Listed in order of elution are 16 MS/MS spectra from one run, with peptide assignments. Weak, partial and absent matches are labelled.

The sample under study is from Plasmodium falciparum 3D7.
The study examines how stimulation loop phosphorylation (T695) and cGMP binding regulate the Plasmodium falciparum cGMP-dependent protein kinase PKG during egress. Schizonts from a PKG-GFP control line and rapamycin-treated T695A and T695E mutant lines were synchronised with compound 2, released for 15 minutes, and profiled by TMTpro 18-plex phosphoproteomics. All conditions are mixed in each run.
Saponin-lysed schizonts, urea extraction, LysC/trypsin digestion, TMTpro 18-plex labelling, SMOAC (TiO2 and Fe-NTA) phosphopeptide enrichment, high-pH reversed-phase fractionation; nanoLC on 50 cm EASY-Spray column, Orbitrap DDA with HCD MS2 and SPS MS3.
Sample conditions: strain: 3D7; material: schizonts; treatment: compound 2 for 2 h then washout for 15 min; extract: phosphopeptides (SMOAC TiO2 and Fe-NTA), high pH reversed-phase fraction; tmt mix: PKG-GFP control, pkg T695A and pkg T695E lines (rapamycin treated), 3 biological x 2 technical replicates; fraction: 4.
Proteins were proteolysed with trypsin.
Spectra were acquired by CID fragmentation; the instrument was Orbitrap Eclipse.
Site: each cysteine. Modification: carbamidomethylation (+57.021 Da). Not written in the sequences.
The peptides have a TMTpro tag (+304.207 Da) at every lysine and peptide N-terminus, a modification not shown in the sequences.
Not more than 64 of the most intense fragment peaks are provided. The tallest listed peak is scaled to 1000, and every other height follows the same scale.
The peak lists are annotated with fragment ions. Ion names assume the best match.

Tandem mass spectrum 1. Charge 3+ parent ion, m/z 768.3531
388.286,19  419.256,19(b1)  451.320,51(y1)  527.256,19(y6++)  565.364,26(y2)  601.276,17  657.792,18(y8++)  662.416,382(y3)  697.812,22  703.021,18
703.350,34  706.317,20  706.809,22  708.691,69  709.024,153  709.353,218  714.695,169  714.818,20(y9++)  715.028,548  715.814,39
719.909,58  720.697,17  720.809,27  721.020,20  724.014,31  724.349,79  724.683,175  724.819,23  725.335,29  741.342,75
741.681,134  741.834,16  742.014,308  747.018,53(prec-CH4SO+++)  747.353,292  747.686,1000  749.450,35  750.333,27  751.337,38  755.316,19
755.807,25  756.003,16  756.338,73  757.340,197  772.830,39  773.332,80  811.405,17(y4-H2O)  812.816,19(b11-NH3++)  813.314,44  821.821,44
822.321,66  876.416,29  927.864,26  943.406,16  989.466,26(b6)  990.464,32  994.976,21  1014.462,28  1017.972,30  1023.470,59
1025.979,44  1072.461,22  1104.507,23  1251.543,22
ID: NNNNNNNM[+15.9949]SHS[+79.9663]PNK
Match probability: 55%
Alternatives: NNNNNNNM[+15.9949]S[+79.9663]HSPNK (confidence 30%)
Positional isomers that this scan does not fully resolve.

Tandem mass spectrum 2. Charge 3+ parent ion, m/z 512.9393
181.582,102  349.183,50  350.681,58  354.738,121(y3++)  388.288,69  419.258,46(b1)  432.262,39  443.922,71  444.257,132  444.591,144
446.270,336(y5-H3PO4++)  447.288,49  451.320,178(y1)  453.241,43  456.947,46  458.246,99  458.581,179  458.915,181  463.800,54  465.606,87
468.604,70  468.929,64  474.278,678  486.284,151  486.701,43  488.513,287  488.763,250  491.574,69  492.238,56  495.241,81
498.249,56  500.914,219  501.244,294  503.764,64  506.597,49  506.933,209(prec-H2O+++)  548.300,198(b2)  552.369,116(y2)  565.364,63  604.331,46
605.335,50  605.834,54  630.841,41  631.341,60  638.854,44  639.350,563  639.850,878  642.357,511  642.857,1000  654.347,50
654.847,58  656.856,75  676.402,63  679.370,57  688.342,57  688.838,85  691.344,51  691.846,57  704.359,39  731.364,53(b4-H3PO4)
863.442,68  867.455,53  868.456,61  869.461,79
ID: NENS[+79.9663]RTK
Match probability: 85%
Share of listed intensity explained: 14%; Residues whose order the peaks leave open: N3-S4

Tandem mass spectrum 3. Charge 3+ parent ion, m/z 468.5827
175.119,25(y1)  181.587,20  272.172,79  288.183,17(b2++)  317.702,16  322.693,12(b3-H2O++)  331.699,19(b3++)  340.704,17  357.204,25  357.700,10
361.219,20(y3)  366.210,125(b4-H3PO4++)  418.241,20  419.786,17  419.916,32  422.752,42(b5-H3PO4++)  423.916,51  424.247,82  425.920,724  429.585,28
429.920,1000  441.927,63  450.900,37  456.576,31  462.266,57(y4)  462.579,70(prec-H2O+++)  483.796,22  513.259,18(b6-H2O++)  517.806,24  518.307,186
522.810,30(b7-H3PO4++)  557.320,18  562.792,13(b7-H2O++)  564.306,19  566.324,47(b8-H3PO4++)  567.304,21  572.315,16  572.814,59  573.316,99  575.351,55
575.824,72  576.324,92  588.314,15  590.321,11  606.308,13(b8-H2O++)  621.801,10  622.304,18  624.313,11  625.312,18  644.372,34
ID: RNSS[+79.9663]ITVSR
Match probability: 75%
Alternatives: RNS[+79.9663]SITVSR (confidence 20%)
Positional isomers that this scan does not fully resolve.

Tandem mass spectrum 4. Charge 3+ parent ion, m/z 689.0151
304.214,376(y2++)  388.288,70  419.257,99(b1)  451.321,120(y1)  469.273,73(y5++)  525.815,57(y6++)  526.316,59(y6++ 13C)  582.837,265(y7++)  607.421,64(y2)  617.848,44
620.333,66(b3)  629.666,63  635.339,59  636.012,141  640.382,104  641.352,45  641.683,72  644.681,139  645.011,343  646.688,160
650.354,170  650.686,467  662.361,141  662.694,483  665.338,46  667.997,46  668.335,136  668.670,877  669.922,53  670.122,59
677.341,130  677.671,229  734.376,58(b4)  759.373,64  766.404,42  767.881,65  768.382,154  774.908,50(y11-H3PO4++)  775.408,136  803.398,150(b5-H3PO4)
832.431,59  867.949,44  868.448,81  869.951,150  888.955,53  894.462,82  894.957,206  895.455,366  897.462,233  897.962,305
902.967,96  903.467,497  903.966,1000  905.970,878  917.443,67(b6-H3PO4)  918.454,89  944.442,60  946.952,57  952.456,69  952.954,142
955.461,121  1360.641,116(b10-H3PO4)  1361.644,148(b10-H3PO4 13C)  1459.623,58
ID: NSNNS[+79.9663]NLTNDRK
Match probability: 90%
Share of listed intensity explained: 16%; Residues whose order the peaks leave open: S2-N3, T8-D10

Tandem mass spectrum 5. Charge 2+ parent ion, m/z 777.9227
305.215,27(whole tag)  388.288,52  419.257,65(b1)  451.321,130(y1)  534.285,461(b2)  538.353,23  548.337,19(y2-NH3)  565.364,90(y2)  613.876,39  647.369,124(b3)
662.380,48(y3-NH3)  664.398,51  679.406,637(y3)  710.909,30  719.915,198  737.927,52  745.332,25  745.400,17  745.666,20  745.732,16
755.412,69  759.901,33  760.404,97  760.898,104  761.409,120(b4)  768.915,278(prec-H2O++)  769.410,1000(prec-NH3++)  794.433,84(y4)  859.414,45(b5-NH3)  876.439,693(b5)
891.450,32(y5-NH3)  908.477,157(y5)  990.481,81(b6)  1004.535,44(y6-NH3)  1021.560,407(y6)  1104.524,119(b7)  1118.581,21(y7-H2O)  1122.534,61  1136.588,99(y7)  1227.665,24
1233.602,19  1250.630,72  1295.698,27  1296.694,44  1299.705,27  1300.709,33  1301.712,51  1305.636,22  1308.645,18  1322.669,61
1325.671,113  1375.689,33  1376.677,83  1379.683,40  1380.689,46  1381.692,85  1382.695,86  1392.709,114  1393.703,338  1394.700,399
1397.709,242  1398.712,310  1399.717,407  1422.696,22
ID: NDLNDNNK
Match probability: 99%
Share of listed intensity explained: 57%; Residues whose order the peaks leave open: none

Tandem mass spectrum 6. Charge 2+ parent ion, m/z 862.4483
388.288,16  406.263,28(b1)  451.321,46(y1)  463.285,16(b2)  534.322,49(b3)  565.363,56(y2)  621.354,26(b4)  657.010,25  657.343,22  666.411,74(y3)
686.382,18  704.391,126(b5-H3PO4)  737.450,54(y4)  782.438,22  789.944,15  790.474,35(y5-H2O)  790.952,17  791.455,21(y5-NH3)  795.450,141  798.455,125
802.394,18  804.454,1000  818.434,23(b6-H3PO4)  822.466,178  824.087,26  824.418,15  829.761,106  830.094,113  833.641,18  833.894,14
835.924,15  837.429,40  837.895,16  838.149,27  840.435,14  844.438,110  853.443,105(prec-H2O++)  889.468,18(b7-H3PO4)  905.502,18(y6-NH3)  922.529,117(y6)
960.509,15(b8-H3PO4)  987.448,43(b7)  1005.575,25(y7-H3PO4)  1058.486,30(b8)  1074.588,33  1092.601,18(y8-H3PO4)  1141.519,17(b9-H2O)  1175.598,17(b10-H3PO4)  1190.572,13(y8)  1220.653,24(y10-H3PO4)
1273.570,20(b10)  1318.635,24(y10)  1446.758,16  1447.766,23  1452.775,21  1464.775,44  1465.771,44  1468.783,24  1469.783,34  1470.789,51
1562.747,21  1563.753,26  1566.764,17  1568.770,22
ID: TGAST[+79.9663]NAATNK
Match probability: 98%
Share of listed intensity explained: 30%; Residues whose order the peaks leave open: N6-A7

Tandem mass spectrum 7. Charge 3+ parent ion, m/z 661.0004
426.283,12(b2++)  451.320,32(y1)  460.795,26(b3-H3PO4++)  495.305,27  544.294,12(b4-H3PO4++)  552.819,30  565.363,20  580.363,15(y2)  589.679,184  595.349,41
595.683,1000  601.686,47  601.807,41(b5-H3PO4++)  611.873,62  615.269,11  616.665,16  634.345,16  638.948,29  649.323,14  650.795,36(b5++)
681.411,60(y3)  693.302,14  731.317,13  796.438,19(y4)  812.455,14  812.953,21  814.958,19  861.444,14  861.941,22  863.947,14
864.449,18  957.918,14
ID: NKS[+79.9663]S[+79.9663]DTEK
Match probability: 90%
Share of listed intensity explained: 13%; Residues whose order the peaks leave open: N1-K2

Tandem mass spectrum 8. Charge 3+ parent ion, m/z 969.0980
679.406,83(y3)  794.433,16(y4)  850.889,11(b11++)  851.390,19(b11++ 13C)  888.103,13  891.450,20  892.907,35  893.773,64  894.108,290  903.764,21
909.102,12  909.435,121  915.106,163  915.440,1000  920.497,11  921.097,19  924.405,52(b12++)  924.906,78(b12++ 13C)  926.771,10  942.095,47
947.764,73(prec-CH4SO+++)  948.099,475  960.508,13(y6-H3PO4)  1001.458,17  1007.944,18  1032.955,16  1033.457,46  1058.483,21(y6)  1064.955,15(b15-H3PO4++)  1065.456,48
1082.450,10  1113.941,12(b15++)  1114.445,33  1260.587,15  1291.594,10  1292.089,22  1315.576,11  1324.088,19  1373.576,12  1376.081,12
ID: M[+15.9949]NSSYNYSYNRM[+15.9949]PS[+79.9663]DNNK
Match probability: 60%

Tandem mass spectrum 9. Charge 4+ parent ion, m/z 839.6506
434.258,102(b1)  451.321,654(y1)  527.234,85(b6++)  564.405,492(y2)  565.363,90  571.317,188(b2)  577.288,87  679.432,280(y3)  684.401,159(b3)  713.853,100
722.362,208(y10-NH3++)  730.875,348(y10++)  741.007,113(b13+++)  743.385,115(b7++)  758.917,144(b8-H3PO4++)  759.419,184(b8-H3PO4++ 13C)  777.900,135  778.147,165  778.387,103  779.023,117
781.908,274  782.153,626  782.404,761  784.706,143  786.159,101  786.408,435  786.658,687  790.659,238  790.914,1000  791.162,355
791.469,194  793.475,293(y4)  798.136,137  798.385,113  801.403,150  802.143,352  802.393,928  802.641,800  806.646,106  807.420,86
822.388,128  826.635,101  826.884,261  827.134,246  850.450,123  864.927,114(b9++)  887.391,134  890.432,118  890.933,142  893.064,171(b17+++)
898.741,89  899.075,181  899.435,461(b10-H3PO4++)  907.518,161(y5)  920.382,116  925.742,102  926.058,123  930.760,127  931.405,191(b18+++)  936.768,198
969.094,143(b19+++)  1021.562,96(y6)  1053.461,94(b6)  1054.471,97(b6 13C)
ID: EHIS[+79.9663]SDKENS[+79.9663]PNNNNNNDLK
Match probability: 65%
Alternatives: EHISS[+79.9663]DKENS[+79.9663]PNNNNNNDLK (confidence 35%)
Positional isomers that this scan does not fully resolve.

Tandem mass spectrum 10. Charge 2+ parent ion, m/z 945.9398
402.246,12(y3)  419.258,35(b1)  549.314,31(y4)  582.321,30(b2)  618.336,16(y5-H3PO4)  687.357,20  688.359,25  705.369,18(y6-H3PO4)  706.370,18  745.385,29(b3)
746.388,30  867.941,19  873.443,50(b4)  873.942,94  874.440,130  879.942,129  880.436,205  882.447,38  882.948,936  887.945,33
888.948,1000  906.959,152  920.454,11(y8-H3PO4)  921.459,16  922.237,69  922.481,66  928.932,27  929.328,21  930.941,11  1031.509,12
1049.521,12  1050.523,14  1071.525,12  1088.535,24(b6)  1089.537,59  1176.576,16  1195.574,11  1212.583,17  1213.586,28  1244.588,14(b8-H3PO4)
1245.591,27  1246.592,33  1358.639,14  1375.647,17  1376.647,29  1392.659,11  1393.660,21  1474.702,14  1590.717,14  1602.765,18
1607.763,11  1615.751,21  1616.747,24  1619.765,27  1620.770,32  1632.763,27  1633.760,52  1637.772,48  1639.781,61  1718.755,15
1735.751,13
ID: NYYQSQSS[+79.9663]FVQR
Match probability: 65%
Alternatives: NYYQSQS[+79.9663]SFVQR (confidence 20%)
Positional isomers that this scan does not fully resolve.

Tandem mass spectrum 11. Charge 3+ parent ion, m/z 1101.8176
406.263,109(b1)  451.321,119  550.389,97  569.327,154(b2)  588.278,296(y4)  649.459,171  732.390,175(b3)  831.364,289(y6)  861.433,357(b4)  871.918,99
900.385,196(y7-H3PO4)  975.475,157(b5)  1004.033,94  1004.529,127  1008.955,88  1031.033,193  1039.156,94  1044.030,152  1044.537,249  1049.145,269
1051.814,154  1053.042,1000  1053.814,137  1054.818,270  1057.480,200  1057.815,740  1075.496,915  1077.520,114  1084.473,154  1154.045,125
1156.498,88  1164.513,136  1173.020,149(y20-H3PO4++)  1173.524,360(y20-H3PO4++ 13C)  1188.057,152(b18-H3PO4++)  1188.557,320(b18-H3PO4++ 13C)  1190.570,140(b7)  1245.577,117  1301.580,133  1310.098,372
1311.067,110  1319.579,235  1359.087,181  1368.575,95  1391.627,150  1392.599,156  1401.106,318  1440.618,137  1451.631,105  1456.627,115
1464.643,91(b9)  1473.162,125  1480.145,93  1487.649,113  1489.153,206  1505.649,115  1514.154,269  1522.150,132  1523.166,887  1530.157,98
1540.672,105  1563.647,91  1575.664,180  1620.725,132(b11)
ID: TYYENTNNCGVLSNTNRS[+79.9663]NEYYSR
Match probability: 75%
Alternatives: TYYENTNNCGVLS[+79.9663]NTNRSNEYYSR (confidence 5%)
Positional isomers that this scan does not fully resolve.

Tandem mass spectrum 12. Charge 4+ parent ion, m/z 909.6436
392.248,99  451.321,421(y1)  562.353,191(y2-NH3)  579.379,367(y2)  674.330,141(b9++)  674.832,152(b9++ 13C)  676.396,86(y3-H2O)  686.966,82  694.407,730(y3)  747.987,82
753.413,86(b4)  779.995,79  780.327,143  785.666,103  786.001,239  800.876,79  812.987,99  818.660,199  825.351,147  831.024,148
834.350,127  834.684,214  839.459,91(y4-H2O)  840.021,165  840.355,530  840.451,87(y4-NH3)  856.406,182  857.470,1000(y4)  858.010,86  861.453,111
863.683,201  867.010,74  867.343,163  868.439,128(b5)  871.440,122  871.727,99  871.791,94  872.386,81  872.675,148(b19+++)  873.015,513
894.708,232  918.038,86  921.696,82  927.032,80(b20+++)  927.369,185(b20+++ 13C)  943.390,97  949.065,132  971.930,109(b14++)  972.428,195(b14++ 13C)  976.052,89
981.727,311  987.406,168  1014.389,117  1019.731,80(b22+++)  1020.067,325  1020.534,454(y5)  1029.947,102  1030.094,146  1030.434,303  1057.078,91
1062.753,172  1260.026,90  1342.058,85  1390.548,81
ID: GVYEDHLNDDHNNDDS[+79.9663]NNYYYDQK
Match probability: 55%
Alternatives: GVYEDHLNDDHNNDDSNNY[+79.9663]YYDQK (confidence 30%)
Positional isomers that this scan does not fully resolve.

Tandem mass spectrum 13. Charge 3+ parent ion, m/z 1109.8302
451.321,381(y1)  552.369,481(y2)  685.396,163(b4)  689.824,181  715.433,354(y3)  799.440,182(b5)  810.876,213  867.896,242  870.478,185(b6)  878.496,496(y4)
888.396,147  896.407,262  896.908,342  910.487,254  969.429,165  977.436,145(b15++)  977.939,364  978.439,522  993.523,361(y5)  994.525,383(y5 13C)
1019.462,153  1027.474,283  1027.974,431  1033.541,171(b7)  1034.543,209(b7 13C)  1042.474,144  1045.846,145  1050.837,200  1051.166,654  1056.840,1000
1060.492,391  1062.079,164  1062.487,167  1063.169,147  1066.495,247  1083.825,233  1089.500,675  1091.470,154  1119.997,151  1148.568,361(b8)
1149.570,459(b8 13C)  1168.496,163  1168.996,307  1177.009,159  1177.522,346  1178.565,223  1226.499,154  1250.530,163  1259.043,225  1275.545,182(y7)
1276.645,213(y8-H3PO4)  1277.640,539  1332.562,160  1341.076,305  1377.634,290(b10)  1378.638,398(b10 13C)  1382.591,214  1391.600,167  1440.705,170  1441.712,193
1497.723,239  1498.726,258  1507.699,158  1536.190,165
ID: VGSHNAYDNDQNNGYVS[+79.9663]DDYYTK
Match probability: 99%
Share of listed intensity explained: 30%; Residues whose order the peaks leave open: V1-H4, N9-D10, Q11-Y15, S17-D18

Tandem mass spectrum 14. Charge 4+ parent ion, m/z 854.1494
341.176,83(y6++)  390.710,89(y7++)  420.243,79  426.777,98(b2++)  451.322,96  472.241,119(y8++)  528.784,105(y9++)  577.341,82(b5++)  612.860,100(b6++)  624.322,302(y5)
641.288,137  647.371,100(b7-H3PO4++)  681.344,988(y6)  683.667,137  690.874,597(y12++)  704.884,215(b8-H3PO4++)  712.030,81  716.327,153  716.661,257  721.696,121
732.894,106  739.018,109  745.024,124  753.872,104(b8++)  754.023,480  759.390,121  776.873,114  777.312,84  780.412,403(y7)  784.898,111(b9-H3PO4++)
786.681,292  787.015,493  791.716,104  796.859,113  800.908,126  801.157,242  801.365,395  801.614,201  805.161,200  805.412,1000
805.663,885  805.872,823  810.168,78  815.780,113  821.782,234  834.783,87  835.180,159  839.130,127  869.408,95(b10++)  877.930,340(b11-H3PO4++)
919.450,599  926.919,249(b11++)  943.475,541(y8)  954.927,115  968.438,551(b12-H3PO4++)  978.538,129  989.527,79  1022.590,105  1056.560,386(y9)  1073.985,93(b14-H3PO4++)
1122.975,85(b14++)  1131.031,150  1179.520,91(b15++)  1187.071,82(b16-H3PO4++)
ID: KDETAAS[+79.9663]DCADT[+79.9663]PNILYVGPHQSR
Match probability: 85%
Alternatives: KDET[+79.9663]AASDCADT[+79.9663]PNILYVGPHQSR (confidence 10%)
Positional isomers that this scan does not fully resolve.
Share of listed intensity explained: 40%; Residues whose order the peaks leave open: K1-D2, E3-A5, S7-D8, C9-A10, P13-N14, P20-R24

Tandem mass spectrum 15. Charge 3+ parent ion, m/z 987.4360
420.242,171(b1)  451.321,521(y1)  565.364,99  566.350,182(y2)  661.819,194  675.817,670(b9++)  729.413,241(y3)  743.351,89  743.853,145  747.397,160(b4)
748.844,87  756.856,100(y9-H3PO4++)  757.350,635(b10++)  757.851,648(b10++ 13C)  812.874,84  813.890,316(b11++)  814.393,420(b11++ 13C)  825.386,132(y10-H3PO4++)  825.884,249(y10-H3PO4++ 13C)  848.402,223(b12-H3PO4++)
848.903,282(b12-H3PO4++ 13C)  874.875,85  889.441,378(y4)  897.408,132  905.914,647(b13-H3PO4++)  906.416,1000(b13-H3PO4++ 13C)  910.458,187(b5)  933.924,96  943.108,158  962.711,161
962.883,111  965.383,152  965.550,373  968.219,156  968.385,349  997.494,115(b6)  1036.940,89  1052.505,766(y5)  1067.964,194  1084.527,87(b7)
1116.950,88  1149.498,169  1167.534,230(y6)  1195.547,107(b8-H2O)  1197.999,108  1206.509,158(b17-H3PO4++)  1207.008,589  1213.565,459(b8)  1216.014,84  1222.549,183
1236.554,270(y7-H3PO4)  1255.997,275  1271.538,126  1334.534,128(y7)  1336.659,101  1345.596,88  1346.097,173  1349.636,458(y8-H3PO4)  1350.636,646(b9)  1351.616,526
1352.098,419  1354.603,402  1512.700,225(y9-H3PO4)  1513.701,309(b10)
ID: DVNNYSSEHYLS[+79.9663]DYCYDK
Match probability: 99%
Share of listed intensity explained: 65%; Residues whose order the peaks leave open: V2-N4

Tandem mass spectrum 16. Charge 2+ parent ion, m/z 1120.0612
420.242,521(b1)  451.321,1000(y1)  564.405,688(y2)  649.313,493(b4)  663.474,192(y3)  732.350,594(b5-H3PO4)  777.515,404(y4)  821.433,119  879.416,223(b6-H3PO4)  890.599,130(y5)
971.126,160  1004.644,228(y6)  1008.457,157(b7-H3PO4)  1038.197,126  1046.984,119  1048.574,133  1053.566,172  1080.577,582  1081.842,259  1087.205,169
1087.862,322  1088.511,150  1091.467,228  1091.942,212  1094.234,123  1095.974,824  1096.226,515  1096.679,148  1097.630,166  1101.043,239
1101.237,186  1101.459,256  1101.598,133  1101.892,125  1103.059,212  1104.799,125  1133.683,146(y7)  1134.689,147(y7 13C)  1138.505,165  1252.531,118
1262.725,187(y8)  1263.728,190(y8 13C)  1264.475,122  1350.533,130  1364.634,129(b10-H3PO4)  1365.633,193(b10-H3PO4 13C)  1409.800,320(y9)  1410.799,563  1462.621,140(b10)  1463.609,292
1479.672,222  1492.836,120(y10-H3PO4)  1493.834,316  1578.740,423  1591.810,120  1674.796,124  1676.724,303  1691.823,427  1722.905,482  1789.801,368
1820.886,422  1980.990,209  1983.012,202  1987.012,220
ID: DGGDT[+79.9663]FEENINVLK
Match probability: 99%
Share of listed intensity explained: 36%; Residues whose order the peaks leave open: G2-D4